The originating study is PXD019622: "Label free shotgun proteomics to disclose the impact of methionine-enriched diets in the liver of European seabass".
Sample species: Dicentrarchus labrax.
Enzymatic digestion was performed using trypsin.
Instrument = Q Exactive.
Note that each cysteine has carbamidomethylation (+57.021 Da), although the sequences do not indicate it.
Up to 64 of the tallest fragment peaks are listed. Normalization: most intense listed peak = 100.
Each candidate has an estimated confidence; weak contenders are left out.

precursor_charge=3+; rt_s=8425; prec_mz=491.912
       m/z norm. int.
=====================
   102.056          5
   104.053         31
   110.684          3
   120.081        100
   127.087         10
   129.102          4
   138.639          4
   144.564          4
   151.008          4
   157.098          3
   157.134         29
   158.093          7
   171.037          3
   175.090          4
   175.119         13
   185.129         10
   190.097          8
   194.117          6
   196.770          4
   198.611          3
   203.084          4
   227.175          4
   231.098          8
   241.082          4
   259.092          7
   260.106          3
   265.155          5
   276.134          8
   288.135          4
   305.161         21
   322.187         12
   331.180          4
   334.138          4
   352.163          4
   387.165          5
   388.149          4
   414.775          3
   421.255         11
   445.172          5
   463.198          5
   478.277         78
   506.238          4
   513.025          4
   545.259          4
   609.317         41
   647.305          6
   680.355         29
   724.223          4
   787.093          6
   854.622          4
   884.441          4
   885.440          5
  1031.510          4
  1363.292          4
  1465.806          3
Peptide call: ALEEFGFAMGVFR
Chance of being right: 0.99
PTMs: none | Chemical formula: C69H100N16O18S | Calculated mass: 1472.7122 Da | Intensity explained: 80% | Backbone bonds with an ion: 10 of 12 | Protein: Peroxisomal bifunctional enzyme (ehhadh, A0A8C4NT06) | Position in protein: 504-516 | Species: Dicentrarchus labrax | Neutral mass: 1472.714 Da | Order taken from the database: A1-L2
Fragment matches:
  102.056 E immonium
  104.053 M immonium
  120.081 F immonium
  129.102 GV-28 internal
  157.098 GV internal
  157.134 a2
  158.093 y1-17
  175.090 AM-28 internal
  175.119 y1
  185.129 b2
  203.084 AM internal
  231.098 EE-28 internal
  241.082 EE-18 internal
  259.092 EE internal
  260.106 AMG internal
  276.134 GFA internal
  288.135 MGV internal
  305.161 y5^2+
  322.187 y2
  334.138 EFG internal
  352.163 FGF internal
  421.255 y3
  478.277 y4
  609.317 y5
  647.305 b6
  680.355 y6
  884.441 y8
  885.440 y8 isotope
  1031.510 y9